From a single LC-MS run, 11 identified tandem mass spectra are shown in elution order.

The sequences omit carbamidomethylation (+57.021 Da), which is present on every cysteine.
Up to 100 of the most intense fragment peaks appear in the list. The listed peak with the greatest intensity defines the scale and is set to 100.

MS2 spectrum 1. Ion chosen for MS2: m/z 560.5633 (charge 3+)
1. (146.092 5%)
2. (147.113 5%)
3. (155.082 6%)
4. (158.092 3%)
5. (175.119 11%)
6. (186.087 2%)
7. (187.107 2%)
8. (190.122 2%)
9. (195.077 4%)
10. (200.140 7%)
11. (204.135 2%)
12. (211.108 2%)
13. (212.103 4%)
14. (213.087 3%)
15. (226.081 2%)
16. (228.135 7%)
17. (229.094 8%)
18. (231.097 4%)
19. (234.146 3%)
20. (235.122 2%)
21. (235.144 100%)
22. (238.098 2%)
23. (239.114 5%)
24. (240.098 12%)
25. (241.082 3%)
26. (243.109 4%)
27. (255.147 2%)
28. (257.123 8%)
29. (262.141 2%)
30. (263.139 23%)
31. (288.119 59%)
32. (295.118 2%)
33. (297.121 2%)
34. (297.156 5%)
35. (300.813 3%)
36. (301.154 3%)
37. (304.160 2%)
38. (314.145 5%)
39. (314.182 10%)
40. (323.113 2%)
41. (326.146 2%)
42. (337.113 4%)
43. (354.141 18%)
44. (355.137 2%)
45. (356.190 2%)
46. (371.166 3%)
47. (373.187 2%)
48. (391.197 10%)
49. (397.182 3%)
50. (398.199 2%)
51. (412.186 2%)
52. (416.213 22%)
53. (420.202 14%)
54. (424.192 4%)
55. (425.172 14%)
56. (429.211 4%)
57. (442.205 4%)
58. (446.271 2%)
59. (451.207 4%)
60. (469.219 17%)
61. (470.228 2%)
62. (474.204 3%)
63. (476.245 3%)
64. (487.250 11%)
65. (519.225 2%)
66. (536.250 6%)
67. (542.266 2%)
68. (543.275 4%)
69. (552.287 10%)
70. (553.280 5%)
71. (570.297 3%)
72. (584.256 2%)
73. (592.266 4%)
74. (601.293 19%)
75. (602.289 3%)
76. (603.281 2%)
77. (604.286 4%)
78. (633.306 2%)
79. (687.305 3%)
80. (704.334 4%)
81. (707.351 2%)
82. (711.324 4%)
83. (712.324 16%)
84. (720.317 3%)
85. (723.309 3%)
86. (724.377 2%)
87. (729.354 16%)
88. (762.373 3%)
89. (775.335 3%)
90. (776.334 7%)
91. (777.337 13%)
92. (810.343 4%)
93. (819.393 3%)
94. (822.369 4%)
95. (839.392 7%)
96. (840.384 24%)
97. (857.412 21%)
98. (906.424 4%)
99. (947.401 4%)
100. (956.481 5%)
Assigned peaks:
175.119 → y(1) +R
304.160 → y(2) +E
476.245 → y(4) +TA
723.309 → y(6) +SC
810.343 → y(7) +S
947.401 → y(8) +H
474.204 → y(8)^2
158.092 → y(1)-NH3
241.082 → b(2)-H2O
231.097 → a(2)
Proposed sequence: EENSCIHSSCTAER
Probability: 90%
Alternatives: none in contention
Likely interfering peptide: SGASGGLSGGESR, charge 2, m/z 561.26; its peaks: y(3) 391.197, y(6) 592.266, y(8) 762.373, y(9) 819.393, y(10) 906.424

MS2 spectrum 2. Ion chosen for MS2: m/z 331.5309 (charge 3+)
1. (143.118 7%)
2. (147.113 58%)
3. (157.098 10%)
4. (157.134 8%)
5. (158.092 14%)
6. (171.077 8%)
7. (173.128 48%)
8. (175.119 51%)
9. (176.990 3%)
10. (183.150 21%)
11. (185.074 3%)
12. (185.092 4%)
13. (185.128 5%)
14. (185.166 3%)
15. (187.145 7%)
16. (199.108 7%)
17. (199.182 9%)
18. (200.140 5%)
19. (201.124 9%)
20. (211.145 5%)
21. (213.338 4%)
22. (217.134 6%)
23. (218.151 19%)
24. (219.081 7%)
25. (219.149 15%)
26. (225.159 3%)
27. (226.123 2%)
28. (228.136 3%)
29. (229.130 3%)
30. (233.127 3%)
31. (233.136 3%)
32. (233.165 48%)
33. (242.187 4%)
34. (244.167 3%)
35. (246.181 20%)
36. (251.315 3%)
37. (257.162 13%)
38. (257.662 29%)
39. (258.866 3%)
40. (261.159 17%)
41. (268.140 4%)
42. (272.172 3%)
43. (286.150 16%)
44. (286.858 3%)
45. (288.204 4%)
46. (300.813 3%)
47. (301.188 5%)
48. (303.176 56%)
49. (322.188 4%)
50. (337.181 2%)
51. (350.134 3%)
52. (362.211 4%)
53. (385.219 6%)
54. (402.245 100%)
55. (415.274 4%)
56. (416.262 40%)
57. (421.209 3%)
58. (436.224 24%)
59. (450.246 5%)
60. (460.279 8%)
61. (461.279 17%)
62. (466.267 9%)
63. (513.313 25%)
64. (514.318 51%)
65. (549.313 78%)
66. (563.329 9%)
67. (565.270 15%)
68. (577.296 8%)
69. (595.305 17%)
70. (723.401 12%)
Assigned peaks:
147.113 → y(1) +K
246.181 → y(2) +V
466.267 → y(4) +YG
595.305 → y(5) +E
723.401 → y(6) +K
362.211 → y(6)^2
157.098 → b(2) +GV
577.296 → y(5)-H2O
337.181 → b(6)-NH3^2
242.187 → a(3)
Proposed sequence: GVLKEYGVK
Probability: 90%
Alternatives: none in contention

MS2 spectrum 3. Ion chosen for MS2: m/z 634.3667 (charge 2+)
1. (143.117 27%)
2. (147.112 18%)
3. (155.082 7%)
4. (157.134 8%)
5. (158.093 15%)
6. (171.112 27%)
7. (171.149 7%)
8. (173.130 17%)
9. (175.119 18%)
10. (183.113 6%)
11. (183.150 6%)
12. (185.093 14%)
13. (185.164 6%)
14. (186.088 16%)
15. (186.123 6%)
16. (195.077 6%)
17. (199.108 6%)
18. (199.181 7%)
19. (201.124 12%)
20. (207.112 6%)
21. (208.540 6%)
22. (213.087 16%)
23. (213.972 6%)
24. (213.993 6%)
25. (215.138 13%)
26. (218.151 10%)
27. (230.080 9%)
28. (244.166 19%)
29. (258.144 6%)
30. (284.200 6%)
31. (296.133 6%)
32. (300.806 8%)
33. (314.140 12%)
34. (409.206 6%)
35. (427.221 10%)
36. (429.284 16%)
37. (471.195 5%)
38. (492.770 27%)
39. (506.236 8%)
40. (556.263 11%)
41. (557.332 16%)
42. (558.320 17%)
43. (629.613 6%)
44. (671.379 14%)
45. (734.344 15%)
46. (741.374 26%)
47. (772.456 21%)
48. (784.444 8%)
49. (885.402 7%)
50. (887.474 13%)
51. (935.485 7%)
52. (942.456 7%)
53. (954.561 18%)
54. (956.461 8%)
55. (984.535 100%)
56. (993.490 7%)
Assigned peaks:
147.112 → y(1) +K
244.166 → y(2) +P
429.284 → y(4) +GK
558.320 → y(5) +E
772.456 → y(7) +TL
887.474 → y(8) +D
984.535 → y(9) +P
492.770 → y(9)^2
171.112 → b(2) +GL
284.200 → b(3) +I
143.117 → a(2)
427.221 → internal IPDT
556.263 → internal PDTLE
Proposed sequence: GLIPDTLEGKPK
Probability: 99%
Alternatives: none in contention

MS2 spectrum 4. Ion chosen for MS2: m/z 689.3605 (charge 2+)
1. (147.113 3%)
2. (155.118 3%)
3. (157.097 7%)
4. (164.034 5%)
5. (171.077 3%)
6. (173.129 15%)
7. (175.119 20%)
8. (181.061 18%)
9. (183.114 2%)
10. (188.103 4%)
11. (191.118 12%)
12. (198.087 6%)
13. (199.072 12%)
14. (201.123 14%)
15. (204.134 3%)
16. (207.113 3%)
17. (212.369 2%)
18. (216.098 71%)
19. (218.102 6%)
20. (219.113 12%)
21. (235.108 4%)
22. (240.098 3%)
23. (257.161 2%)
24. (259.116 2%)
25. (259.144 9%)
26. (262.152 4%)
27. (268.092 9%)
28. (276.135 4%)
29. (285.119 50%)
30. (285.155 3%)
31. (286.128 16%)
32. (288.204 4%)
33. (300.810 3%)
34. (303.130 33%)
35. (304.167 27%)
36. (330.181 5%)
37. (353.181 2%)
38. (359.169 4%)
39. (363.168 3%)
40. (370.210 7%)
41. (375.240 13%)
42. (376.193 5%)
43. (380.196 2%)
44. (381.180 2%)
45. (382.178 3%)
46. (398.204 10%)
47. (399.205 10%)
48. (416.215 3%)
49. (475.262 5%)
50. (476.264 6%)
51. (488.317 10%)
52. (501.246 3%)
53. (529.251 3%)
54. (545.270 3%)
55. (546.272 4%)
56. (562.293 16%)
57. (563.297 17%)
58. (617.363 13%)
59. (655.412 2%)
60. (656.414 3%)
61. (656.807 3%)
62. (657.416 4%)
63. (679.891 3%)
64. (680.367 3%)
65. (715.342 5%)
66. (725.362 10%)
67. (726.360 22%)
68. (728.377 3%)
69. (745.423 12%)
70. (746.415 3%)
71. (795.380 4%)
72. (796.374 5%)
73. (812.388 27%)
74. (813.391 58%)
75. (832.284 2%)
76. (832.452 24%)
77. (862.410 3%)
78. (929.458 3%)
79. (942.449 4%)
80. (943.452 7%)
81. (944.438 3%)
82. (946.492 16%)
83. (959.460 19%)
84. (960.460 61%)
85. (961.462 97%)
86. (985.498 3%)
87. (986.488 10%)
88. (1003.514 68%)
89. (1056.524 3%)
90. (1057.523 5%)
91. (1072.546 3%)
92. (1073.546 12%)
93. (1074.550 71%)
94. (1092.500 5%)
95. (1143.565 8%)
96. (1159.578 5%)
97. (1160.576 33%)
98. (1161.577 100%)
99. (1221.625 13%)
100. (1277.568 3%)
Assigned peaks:
175.119 → y(1) +R
288.204 → y(2) +I
375.240 → y(3) +S
488.317 → y(4) +L
617.363 → y(5) +E
745.423 → y(6) +Q
832.452 → y(7) +S
946.492 → y(8) +N
1003.514 → y(9) +G
1074.550 → y(10) +A
1221.625 → y(11) +F
157.097 → b(2) +GV
304.167 → b(3) +F
546.272 → b(6) +AGN
929.458 → y(8)-NH3
985.498 → y(9)-H2O
986.488 → y(9)-NH3
1057.523 → y(10)-NH3
529.251 → b(6)-NH3
680.367 → precursor-H2O^2
276.135 → internal FAG
Proposed sequence: GVFAGNSQELSIR
Probability: 99%
Alternatives: none in contention

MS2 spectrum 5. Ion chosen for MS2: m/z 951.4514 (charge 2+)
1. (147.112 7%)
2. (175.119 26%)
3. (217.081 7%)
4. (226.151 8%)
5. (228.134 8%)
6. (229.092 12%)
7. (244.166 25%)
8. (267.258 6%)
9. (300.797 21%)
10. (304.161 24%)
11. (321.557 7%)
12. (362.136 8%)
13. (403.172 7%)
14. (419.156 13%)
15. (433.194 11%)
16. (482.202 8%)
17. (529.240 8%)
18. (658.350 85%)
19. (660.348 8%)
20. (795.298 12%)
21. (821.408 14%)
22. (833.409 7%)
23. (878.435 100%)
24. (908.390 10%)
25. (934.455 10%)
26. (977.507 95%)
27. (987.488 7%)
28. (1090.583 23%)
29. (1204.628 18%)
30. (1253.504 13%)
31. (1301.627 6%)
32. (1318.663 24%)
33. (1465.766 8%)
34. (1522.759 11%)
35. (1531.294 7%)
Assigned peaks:
175.119 → y(1) +R
304.161 → y(2) +E
658.350 → y(5) +PKE
821.408 → y(6) +Y
878.435 → y(7) +G
977.507 → y(8) +V
1090.583 → y(9) +I
1204.628 → y(10) +N
1318.663 → y(11) +N
1522.759 → y(13) +GF
217.081 → b(2) +ES
362.136 → b(3)-H2O
419.156 → b(4)-H2O
795.298 → b(7)-NH3
228.134 → internal NI
229.092 → internal NN
482.202 → internal YGFN
Proposed sequence: ESYGFNNIVGYPKEER
Probability: 99%
Alternatives: none in contention

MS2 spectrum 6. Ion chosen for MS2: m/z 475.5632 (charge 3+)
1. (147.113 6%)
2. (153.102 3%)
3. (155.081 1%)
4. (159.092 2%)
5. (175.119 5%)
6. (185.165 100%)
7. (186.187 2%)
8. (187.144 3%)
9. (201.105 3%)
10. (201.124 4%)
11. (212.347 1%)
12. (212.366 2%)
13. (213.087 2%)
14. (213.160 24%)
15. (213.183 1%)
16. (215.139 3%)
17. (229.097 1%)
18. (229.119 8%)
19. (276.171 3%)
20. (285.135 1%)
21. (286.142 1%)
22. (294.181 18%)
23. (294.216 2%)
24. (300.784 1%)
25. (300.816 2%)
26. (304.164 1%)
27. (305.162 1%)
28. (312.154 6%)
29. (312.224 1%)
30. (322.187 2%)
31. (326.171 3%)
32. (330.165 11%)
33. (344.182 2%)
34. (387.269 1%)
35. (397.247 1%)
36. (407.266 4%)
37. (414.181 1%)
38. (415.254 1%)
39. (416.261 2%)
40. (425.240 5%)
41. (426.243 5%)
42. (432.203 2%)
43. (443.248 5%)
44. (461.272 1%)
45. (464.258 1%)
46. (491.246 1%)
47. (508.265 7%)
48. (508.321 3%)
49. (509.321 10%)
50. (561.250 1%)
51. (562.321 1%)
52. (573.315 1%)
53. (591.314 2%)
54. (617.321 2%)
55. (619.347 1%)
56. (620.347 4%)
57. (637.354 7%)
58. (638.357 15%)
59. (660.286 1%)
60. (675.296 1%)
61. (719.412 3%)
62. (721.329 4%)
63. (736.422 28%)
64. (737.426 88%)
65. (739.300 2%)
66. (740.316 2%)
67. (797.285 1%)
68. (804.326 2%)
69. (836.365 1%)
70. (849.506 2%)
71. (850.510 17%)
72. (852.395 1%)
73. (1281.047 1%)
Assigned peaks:
175.119 → y(1) +R
322.187 → y(2) +F
508.265 → y(3) +W
432.203 → b(3) +FFH
561.250 → b(4) +E
675.296 → b(5) +N
804.326 → b(6) +E
305.162 → y(2)-NH3
491.246 → y(3)-NH3
159.092 → imm W
Proposed sequence: FFHENEIWFR
Probability: 90%
Alternatives: none in contention
Likely interfering peptide: VIVETLFK, charge 2, m/z 474.79; its peaks: y(1) 147.113, b(2) 213.160, y(2) 294.181, y(3) 407.266, y(5) 637.354, y(6) 736.422, y(7) 849.506

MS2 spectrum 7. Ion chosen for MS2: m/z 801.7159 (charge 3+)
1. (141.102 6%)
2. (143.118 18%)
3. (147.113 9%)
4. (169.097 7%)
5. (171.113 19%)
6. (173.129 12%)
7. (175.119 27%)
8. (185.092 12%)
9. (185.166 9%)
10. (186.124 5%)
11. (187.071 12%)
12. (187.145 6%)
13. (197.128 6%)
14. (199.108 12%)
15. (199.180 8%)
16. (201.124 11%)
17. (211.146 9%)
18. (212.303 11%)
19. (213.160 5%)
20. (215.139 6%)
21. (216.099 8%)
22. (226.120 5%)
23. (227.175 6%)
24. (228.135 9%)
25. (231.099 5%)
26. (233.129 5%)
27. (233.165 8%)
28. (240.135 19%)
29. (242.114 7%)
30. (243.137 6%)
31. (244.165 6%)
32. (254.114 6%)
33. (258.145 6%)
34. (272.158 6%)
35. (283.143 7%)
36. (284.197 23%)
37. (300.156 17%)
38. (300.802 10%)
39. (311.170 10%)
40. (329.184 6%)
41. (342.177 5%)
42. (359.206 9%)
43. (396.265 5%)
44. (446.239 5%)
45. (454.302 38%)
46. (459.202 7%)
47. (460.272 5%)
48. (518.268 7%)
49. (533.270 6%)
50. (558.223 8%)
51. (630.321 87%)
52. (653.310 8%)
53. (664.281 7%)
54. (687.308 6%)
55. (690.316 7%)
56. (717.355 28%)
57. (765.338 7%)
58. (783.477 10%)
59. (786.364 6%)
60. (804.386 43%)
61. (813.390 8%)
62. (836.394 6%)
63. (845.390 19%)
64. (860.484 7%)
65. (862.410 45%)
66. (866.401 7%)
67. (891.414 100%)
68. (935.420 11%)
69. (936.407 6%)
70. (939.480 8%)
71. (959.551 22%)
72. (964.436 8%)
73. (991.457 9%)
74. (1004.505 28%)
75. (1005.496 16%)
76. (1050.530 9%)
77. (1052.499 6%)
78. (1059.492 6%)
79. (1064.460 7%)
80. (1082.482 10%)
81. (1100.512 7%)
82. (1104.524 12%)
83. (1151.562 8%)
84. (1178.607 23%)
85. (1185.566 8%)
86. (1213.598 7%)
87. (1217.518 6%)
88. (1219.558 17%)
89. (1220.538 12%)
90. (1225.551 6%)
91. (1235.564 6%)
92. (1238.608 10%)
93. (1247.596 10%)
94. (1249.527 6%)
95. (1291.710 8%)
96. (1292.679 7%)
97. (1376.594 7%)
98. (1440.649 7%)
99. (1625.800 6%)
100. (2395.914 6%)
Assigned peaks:
175.119 → y(1) +R
359.206 → y(3) +PS
446.239 → y(4) +S
533.270 → y(5) +S
630.321 → y(6) +P
717.355 → y(7) +S
804.386 → y(8) +S
891.414 → y(9) +S
1004.505 → y(10) +I
1151.562 → y(11) +F
1238.608 → y(12) +S
1052.499 → y(21)^2
187.071 → b(2) +AD
300.156 → b(3) +L
342.177 → y(3)-NH3
836.394 → y(16)-NH3^2
272.158 → a(3)
242.114 → internal PGS
Proposed sequence: ADLPGSSSTFTTSFISSSPSSPSR
Probability: 99%
Alternatives: none in contention
Likely interfering peptide: AVLVDLEPGTMDSVR, charge 2, m/z 801.41; its peaks: b(2) 171.113, b(3) 284.197, y(8) 862.410, y(9) 991.457, y(11) 1219.558

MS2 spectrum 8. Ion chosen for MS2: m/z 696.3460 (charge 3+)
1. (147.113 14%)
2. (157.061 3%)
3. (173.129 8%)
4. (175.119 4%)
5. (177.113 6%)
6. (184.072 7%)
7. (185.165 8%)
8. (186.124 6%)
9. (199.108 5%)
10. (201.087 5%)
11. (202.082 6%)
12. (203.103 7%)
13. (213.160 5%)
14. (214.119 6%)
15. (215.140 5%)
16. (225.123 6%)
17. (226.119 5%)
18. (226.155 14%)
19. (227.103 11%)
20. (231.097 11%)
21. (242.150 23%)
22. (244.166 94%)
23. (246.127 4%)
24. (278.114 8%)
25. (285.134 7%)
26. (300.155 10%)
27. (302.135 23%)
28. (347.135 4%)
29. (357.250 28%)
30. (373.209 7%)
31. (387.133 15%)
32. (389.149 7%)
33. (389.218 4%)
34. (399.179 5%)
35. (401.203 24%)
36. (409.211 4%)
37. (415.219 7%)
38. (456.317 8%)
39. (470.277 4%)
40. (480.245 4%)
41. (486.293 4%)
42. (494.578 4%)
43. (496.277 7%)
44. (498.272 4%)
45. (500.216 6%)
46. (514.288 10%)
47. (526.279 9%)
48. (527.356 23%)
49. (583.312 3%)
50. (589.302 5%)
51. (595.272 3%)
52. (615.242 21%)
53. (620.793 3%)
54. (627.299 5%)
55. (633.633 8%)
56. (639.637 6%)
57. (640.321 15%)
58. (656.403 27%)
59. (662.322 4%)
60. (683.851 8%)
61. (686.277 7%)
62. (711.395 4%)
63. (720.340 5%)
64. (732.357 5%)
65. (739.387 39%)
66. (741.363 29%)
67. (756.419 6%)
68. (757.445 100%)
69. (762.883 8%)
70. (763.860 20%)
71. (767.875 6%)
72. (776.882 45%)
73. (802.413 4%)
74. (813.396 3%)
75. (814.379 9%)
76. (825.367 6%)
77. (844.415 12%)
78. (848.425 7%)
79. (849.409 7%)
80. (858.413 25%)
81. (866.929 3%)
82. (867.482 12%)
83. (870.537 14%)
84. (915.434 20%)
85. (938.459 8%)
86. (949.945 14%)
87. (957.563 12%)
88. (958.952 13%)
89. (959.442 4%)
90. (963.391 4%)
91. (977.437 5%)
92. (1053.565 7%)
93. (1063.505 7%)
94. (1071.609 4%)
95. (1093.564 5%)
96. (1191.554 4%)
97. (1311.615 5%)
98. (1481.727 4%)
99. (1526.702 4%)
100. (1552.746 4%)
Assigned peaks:
175.119 → y(1) +R
589.302 → y(4) +DWL
802.413 → y(6) +NV
1063.505 → y(8) +TC
1191.554 → y(9) +Q
213.160 → b(2) +VI
526.279 → b(5) +TDP
185.165 → a(2)
Proposed sequence: VITDPEQLQTCNVDWLR
Probability: 90%
Alternatives: none in contention

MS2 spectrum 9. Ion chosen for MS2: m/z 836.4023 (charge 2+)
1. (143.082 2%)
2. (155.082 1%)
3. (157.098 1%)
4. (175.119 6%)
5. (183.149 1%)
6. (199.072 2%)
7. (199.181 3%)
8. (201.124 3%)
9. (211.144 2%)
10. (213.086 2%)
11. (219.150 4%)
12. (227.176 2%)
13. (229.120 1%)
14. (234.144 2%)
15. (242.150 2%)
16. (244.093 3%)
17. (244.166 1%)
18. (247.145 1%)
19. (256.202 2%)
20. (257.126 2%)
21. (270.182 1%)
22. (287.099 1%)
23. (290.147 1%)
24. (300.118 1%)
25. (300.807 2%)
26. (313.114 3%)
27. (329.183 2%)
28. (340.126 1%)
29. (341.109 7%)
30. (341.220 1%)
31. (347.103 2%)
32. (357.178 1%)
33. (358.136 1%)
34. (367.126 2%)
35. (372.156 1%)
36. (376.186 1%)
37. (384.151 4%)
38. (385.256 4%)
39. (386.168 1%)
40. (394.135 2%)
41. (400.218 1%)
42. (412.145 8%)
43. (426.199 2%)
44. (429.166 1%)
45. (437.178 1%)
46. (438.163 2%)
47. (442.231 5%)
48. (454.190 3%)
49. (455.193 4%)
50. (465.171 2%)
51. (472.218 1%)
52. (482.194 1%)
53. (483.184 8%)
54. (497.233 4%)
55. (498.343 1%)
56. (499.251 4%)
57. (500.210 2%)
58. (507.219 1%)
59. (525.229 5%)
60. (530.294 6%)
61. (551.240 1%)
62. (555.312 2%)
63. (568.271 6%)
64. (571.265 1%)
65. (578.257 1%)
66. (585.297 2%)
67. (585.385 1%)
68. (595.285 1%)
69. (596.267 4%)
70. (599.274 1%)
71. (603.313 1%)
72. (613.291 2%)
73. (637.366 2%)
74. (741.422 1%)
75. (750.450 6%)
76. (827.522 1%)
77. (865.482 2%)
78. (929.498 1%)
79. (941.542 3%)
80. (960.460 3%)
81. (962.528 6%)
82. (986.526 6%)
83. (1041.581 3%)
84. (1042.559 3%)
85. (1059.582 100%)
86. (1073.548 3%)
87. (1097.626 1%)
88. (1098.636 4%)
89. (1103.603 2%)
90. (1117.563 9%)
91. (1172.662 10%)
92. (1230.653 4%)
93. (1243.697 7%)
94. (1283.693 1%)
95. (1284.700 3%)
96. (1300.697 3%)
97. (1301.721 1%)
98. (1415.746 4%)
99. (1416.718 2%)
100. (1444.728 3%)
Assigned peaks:
175.119 → y(1) +R
290.147 → y(2) +D
603.313 → y(5) +ALE
960.460 → y(8) +EDL
1073.548 → y(9) +I
300.118 → b(3) +SPD
429.166 → b(4) +E
599.274 → b(6) +GL
585.297 → y(5)-H2O
472.218 → y(8)-NH3^2
157.098 → a(2)
Proposed sequence: SPDEGLIEDLALEDR
Probability: 90%
Alternatives: none in contention
Likely interfering peptide: ILCGEGVDQLSLPLR, charge 2, m/z 835.45; its peaks: b(2) 227.176, y(3) 385.256, y(4) 498.343, y(8) 941.542, y(10) 1097.626, y(12) 1283.693

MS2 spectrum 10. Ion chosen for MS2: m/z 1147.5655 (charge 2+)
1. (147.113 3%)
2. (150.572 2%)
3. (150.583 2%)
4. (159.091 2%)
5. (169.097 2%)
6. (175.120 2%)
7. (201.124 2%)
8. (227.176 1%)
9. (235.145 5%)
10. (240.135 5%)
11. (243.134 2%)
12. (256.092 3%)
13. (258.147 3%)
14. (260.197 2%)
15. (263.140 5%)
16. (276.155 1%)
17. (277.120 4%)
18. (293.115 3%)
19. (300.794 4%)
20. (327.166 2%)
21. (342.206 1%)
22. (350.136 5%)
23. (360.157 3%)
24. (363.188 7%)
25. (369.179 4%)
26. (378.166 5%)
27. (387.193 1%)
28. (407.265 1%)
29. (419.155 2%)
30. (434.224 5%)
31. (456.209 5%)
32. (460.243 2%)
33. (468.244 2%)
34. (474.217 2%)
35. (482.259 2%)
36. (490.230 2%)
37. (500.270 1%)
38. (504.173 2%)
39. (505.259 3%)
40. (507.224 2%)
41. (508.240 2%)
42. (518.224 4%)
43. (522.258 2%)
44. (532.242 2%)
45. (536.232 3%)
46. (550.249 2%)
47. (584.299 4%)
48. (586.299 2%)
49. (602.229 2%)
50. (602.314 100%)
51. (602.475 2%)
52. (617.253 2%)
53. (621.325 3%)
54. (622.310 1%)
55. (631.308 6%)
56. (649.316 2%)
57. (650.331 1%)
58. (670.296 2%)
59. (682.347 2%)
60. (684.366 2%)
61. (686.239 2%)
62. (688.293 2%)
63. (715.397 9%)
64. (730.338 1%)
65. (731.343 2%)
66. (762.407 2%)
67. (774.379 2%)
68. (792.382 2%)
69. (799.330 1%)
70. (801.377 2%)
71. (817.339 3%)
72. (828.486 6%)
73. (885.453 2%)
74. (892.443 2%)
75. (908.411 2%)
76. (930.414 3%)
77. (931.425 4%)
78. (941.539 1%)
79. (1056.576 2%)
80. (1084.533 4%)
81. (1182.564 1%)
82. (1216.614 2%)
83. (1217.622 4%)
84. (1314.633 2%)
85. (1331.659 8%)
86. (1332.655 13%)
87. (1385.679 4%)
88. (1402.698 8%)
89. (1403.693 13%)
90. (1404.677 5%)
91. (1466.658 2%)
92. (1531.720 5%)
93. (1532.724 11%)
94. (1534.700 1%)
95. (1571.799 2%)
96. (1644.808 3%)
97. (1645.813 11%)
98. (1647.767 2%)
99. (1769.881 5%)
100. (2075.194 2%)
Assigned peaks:
147.113 → y(1) +K
260.197 → y(2) +I
407.265 → y(3) +F
684.366 → y(5) +NY
1385.679 → y(11)
1571.799 → y(13) +SV
1769.881 → y(15) +PT
885.453 → y(15)^2
277.120 → b(2) +FE
378.166 → b(3) +T
360.157 → b(3)-H2O
507.224 → b(4)-H2O
Proposed sequence: FETFPTSVSKDELENYFIK
Probability: 90%
Alternatives: none in contention
Likely interfering peptide: VYEGSILEADCDILIPAASEK, charge 2, m/z 1147.07; its peaks: b(2) 263.140, y(2) 276.155, y(3) 363.188, y(4) 434.224, y(5) 505.259, b(5) 536.232, y(6) 602.314, b(6) 649.316, y(7) 715.397, b(7) 762.407, y(8) 828.486, y(12) 1331.659, y(15) 1644.808

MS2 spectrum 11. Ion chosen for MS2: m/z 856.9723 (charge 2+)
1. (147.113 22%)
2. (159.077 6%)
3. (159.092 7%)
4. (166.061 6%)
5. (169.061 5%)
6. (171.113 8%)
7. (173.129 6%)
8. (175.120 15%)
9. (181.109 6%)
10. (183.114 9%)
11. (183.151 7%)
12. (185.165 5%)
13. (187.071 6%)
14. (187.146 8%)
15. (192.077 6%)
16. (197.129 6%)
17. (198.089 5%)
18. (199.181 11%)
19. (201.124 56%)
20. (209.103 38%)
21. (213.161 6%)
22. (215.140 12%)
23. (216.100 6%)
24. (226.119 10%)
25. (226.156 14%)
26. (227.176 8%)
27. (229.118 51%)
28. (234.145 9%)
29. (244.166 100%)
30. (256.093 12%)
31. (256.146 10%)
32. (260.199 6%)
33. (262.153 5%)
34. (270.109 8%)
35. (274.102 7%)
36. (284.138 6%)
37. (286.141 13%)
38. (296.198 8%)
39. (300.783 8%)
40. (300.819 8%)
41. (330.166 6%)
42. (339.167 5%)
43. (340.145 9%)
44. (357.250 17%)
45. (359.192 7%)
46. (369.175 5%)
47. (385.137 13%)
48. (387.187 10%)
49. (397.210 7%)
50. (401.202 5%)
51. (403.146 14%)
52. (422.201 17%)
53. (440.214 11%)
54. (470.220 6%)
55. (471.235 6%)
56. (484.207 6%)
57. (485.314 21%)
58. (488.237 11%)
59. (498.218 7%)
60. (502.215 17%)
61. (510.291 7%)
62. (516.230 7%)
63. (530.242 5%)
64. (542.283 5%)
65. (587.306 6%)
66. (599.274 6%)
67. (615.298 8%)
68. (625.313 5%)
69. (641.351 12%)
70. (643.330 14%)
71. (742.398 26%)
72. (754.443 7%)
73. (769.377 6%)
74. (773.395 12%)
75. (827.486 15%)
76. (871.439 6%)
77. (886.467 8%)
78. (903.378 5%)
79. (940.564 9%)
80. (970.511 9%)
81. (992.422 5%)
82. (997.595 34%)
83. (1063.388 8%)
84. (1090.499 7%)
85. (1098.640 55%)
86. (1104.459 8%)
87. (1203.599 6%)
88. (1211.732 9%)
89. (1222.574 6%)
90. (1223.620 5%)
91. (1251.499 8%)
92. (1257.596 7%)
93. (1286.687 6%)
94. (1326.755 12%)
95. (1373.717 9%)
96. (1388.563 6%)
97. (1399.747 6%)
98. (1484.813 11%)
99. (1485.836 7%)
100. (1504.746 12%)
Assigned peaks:
147.113 → y(1) +K
244.166 → y(2) +P
357.250 → y(3) +I
827.486 → y(7)
940.564 → y(8) +I
997.595 → y(9) +G
1098.640 → y(10) +T
1211.732 → y(11) +I
1326.755 → y(12) +D
1484.813 → y(14) +GT
229.118 → b(2) +VE
286.141 → b(3) +G
387.187 → b(4) +T
502.215 → b(5) +D
615.298 → b(6) +I
226.156 → y(2)-H2O
369.175 → b(4)-H2O
484.207 → b(5)-H2O
201.124 → a(2)
359.192 → a(4)
587.306 → a(6)
159.077 → internal GT
169.061 → internal EG-H2O
171.113 → internal GI
185.165 → internal IV-CO
187.071 → internal EG
187.146 → internal IT-CO
197.129 → internal IT-H2O
213.161 → internal IV
215.140 → internal IT
256.093 → internal GTD-H2O
274.102 → internal GTD
330.166 → internal TDI
401.202 → internal TGIE
403.146 → internal EGTD
Proposed sequence: VEGTDITGIEEIVIPK
Probability: 99%
Alternatives: none in contention

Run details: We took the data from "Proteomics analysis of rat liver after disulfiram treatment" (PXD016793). organism=Rattus norvegicus. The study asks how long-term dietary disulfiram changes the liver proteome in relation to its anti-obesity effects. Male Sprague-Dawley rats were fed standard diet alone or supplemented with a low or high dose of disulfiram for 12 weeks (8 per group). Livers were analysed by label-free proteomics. Recorded for this sample: strain: Sprague-Dawley; material: liver; treatment: none (standard diet alone); dose: 0 mg/kg body weight; medium: standard diet; time: 12 weeks. For digestion, trypsin was used. Instrument and fragmentation method: Q Exactive, HCD.